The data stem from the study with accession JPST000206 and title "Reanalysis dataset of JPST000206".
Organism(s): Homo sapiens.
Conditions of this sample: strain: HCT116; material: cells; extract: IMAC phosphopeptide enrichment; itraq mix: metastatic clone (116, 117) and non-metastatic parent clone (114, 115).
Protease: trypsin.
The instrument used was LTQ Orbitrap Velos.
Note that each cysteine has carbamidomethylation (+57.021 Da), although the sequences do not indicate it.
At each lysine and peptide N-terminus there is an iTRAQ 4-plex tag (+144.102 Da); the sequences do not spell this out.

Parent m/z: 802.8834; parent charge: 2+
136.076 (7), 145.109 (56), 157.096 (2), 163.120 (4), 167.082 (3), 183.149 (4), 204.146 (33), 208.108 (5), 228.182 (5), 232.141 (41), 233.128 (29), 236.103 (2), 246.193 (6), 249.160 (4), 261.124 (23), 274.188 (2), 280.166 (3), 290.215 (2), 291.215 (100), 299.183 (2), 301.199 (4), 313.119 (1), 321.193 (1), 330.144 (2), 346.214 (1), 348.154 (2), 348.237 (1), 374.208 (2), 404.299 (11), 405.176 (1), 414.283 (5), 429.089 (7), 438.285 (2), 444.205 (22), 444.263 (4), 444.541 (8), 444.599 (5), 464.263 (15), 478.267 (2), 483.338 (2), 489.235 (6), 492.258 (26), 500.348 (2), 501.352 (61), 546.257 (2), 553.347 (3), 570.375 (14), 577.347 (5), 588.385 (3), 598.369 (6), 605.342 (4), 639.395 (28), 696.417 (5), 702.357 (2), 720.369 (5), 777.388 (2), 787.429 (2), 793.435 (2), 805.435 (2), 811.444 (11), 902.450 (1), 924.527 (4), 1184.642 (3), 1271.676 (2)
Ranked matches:
  SPYIDGCS(ph)PIK 99%
Modifications: phosphorylation on S8; Calculated monoisotopic mass: 1603.7561 Da; Explained intensity: 72%; Bonds covered: 8 of 10; Source protein: Protein aurora borealis (BORA, Q6PGQ7); Neutral mass: 1603.752 Da
Ions assigned: {"136.08": "imm Y", "145.11": "cleaved tag", "204.15": "a1", "232.14": "b1", "233.13": "internal PY-CO", "261.12": "internal PY", "274.19": "y1-NH3", "291.22": "y1", "301.20": "a2", "374.21": "internal PYI", "404.30": "y2", "464.26": "a3", "483.34": "y3-H2O", "489.24": "internal PYID", "492.26": "b3", "501.35": "y3", "546.26": "internal PYIDG", "570.38": "y4-H3PO4", "577.35": "a4", "605.34": "b4", "702.36": "b5-H2O", "720.37": "b5", "777.39": "b6", "787.43": "y6-H3PO4", "902.45": "y7-H3PO4"}